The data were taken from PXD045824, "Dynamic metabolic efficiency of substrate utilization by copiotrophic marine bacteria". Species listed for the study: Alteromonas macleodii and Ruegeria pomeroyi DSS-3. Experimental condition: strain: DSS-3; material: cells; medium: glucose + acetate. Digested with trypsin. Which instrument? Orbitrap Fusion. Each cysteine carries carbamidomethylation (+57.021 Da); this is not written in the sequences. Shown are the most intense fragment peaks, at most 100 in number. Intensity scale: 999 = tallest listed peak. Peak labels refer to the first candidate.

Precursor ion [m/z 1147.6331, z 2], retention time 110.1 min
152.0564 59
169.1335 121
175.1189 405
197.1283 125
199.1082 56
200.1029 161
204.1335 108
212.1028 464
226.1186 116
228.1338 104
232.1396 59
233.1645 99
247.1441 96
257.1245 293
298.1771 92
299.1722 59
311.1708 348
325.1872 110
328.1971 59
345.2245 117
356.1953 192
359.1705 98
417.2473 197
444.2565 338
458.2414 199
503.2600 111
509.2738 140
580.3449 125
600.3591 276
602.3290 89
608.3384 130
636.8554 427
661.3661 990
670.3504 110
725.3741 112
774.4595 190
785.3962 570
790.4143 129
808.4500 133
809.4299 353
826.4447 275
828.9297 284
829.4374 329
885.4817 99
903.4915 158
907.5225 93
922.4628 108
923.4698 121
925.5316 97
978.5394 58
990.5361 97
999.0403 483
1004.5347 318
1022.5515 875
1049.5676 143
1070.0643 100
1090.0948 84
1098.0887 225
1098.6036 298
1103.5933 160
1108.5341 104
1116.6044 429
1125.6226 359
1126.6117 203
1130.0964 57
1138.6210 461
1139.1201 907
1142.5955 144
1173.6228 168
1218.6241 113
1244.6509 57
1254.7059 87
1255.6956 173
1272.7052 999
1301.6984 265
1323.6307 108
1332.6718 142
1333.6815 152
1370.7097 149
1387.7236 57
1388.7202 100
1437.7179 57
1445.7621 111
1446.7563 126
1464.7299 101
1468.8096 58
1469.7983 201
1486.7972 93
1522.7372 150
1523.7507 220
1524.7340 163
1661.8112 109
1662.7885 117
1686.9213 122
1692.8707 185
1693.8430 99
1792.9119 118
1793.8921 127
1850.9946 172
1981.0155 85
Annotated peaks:
y1 175.1189
y4 444.2565
y5 600.3591
y7 826.4447
y8 925.5316
y11 1272.7052
y11^2 636.8554
y12 1387.7236
y13 1486.7972
y15 1686.9213
y18^2 999.0403
y19^2 1049.5676
y20^2 1098.0887
b2 197.1283
b3 298.1771
b5 509.2738
b6 608.3384
b8 808.4500
b9 907.5225
b10 1022.5515
b14 1468.8096
b17 1850.9946
y7-17 809.4299
y10-17 1142.5955
y11-18 1254.7059
y11-17 1255.6956
y12-17 1370.7097
y13-17 1469.7983
y18-17^2 990.5361
b10-18 1004.5347
a2 169.1335
a6 580.3449
precursor-18^2 1138.6210
precursor-17^2 1139.1201
int PT 199.1082
int PN 212.1028
int FV 247.1441
int PNV 311.1708
Candidate: VPTPNVSLVDLSFVPERPATR
Match probability: 0.99
Alternative assignments: none
Elemental formula: C103H168N28O31; Share of listed intensity explained: 49%; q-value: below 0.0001; From protein: Glyceraldehyde-3-phosphate dehydrogenase (gap-1, Q5LVK0); Species: Ruegeria pomeroyi; Neutral mass: 2293.252 Da; Stretches of unproven order: P4-N5, S7-L8, L11-F13, P15-E16, P18-T20
Likely co-fragmented peptide: AGQVFVNNYGAGGGVELPFGGVGK, charge 2, m/z 1147.59; its peaks: y2 204.1335, b3 257.1245, b4 356.1953, y5 417.2473, b5 503.2600, b6 602.3290, y7 661.3661, y9 903.4915, y12 1116.6044, y13 1173.6228